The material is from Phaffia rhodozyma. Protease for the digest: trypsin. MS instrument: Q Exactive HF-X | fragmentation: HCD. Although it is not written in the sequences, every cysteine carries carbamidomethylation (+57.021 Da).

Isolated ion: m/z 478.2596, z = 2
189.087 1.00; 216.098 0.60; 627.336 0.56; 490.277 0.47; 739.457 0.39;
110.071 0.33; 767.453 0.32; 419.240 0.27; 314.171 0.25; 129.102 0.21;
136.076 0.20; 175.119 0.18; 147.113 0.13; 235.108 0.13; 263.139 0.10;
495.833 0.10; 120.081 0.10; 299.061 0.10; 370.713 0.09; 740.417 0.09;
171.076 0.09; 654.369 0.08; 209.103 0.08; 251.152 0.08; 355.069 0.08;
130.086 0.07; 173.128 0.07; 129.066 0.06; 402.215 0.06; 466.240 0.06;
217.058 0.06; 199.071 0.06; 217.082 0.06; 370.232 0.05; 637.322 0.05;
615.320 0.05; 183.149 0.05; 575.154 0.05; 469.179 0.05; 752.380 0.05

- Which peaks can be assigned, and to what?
  * 175.119 = y1
* 419.240 = y3
* 490.277 = y4
* 627.336 = y5
* 314.171 = y5++
* 740.417 = y6
* 370.713 = y6++
* 216.098 = b2
* 466.240 = b4
* 402.215 = y3-NH3
* 199.071 = b2-NH3
* 209.103 = int. HA
* 251.152 = int. IH
* 110.071 = immonium H
* 120.081 = immonium F

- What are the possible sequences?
  TNIHAPFR 0.99

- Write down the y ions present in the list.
  y1, y3, y4, y5 and y6.

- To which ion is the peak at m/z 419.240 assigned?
  The annotation at m/z 419.240 is y3, which stands for the last 3 residues (PFR), charge 1+.

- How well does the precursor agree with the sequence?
  The error is +1.1 ppm, given a calculated m/z of 478.2591.